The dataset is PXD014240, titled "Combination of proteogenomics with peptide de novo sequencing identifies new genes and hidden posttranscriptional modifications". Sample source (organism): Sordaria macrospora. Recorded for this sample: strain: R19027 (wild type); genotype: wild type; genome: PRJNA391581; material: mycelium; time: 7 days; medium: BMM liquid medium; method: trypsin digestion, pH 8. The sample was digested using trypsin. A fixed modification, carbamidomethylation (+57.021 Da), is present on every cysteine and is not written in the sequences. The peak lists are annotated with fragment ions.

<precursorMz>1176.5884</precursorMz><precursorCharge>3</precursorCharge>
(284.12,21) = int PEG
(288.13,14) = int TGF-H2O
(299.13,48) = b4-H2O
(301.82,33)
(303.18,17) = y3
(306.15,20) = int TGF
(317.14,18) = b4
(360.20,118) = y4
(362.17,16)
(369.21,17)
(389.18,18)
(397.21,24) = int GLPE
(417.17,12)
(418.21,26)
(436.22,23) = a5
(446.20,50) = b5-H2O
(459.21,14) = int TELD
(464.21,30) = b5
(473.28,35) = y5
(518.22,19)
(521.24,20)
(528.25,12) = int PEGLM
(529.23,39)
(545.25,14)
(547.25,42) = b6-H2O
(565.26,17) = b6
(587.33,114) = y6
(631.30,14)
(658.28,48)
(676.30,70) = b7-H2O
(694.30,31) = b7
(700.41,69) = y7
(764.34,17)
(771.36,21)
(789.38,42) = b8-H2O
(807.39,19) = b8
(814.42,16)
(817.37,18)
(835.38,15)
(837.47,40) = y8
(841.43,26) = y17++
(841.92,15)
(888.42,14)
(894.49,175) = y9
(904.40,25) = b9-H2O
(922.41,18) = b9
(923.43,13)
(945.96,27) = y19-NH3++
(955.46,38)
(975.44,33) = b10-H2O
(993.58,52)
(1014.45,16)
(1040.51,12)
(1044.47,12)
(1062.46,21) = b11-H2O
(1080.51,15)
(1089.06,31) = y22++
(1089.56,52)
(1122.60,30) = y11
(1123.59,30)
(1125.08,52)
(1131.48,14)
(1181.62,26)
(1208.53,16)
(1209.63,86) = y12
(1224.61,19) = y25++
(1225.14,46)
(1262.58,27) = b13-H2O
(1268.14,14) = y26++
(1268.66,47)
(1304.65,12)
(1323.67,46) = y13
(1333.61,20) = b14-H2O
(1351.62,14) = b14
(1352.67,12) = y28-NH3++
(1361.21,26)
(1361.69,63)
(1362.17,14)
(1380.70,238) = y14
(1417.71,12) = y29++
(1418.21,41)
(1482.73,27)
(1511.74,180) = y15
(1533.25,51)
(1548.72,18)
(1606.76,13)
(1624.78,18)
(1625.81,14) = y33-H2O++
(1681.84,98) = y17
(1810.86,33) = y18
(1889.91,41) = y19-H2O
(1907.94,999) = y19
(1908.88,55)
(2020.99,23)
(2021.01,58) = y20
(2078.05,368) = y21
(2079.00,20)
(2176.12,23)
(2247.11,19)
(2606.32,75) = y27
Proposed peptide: SATGFTELDASSLAVGLPEGLMGNSEVGHLNIGAGR 99%
Monoisotopic mass: 3526.7362 Da
Precursor mass error: +2.0 ppm
Bond coverage: 26 of 35
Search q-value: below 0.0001
Neutral mass: 3526.743 Da